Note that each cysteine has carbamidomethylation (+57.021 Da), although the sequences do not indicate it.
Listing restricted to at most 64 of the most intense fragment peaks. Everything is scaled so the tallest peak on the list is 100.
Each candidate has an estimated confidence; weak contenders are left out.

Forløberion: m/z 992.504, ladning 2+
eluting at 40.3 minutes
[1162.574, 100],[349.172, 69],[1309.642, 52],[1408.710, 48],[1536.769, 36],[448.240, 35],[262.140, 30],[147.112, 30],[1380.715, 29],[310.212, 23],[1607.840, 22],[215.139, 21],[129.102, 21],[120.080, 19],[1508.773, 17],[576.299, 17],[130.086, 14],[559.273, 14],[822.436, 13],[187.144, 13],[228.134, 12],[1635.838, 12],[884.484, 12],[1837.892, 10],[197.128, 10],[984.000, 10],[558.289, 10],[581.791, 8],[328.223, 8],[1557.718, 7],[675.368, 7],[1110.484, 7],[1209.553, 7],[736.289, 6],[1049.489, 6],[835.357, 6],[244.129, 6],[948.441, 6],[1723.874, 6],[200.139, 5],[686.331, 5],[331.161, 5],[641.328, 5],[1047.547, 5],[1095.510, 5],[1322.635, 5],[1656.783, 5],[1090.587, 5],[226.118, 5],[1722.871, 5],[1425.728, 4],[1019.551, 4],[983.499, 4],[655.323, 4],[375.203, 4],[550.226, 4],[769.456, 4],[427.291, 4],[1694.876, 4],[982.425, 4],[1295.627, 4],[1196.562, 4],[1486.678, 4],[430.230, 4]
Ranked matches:
- ITIVADRDYDFVQVSDK (99%)
Chemical formula: C88H138N22O30 | Theoretical neutral mass: 1982.9949 Da | Intensity explained: 91% | Cleavages seen: 15 of 16 | Measured neutral mass: 1982.993 Da | Residues the ladder does not order: I1-T2
Annotation: 120.080 -> imm. F | 129.102 -> y1-H2O+ | 130.086 -> y1-NH3+ | 147.112 -> y1+ | 187.144 -> a2+ | 197.128 -> b2-H2O+ | 200.139 -> VQ-CO internal | 215.139 -> b2+ | 228.134 -> VQ internal | 244.129 -> y2-H2O+ | 262.140 -> y2+ | 310.212 -> b3-H2O+ | 328.223 -> b3+ | 331.161 -> y3-H2O+ | 349.172 -> y3+ | 375.203 -> FVQ internal | 427.291 -> b4+ | 430.230 -> y4-H2O+ | 448.240 -> y4+ | 550.226 -> DRDY internal | 558.289 -> y5-H2O+ | 559.273 -> y5-NH3+ | 576.299 -> y5+ | 581.791 -> b10++ | 655.323 -> b11++ | 675.368 -> y6+ | 686.331 -> y11++ | 769.456 -> b7+ | 822.436 -> y7+ | 884.484 -> b8+ | 983.499 -> precursor-H2O++ | 984.000 -> precursor-NH3++ | 1019.551 -> a9+ | 1047.547 -> b9+ | 1162.574 -> b10+ | 1309.642 -> b11+ | 1380.715 -> a12+ | 1408.710 -> b12+ | 1486.678 -> y12+ | 1508.773 -> a13+ | 1536.769 -> b13+ | 1557.718 -> y13+ | 1607.840 -> a14+ | 1635.838 -> b14+ | 1656.783 -> y14+ | 1694.876 -> a15+ | 1722.871 -> b15+ | 1723.874 -> b15+ isotope | 1837.892 -> b16+

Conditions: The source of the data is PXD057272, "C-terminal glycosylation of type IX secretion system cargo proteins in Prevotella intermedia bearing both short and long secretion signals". Species of origin: Prevotella intermedia ATCC 25611 = DSM 20706. Protease: trypsin. Instrument = Orbitrap Fusion Lumos.